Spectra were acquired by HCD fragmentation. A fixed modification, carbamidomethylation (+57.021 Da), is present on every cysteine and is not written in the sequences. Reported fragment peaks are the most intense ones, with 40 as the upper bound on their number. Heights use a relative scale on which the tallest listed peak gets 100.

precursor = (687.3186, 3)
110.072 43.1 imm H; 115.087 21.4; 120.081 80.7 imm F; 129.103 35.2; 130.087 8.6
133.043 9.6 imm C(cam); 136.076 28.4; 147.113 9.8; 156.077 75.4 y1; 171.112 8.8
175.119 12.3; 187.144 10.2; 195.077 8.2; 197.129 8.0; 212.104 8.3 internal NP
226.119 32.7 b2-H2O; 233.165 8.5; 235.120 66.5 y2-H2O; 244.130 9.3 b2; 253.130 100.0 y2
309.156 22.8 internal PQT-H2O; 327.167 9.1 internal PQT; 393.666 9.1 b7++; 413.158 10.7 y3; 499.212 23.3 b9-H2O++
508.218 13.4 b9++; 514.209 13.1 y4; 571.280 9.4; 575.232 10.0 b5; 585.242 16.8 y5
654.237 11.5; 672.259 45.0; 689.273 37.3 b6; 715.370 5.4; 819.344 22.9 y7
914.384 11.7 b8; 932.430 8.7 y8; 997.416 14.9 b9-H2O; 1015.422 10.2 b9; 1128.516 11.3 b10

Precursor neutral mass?
First m/z − 1.00728, then × 3: 2058.934 Da.

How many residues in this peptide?
It contains 18 residues.

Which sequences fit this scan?
KDSEDNPQTLLFSATCPH [secure]

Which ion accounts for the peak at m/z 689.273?
m/z 689.273 is identified as b6, representing the first 6 residues (KDSEDN), charge 1+.

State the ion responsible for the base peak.
m/z: 253.130 | Ion: y2 | Description: the last 2 residues (PH), charge 1+

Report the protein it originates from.
Nucleolar RNA helicase 2 (DDX21, Q9NR30), residues 363 to 380.

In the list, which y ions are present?
y1, y2, y3, y4, y5, y7 and y8.